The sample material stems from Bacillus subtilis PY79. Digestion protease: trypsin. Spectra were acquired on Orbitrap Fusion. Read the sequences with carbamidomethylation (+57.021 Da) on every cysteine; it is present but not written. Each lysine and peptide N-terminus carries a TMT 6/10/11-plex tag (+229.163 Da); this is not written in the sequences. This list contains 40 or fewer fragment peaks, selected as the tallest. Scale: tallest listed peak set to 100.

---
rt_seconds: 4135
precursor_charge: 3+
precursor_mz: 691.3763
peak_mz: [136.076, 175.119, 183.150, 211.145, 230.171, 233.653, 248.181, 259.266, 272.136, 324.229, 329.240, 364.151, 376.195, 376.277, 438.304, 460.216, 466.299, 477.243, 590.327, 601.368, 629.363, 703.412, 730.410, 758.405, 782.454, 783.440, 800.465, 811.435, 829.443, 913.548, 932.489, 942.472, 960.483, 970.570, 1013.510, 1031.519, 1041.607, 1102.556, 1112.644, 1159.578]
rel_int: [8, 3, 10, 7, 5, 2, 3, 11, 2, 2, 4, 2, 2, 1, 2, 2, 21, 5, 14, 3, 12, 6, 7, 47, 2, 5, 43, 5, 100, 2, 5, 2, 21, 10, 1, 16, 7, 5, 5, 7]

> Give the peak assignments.
b5 = 829.44, b4 = 758.41, y7 = 800.47, b2 = 466.30, b6 = 960.48, b7 = 1031.52, y5 = 590.33, b3 = 629.36, y9 = 970.57, int. LP-CO = 183.15, immonium Y = 136.08, a4 = 730.41, y10 = 1041.61, int. LP = 211.15, b9 = 1159.58, y6 = 703.41, a6 = 932.49, y7-NH3 = 783.44, y4 = 477.24, y11 = 1112.64, b8 = 1102.56, b5-H2O = 811.44, cleaved tag = 230.17, b1 = 329.24, a3 = 601.37, y1 = 175.12, int. LPI = 324.23, int. YEA = 364.15, b2 2+ = 233.65, y2-NH3 = 272.14, y4-NH3 = 460.22, a2 = 438.30, y8 = 913.55, y3 = 376.20, b6-H2O = 942.47, y7-H2O = 782.45, b7-H2O = 1013.51

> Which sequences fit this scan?
VHYEAMAAGLPIITSNR
Estimated probability: 99%
Other candidates: none in contention

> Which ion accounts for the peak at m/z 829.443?
The ion b5 gives the peak at m/z 829.443; it corresponds to the first 5 residues (VHYEA), charge 1+.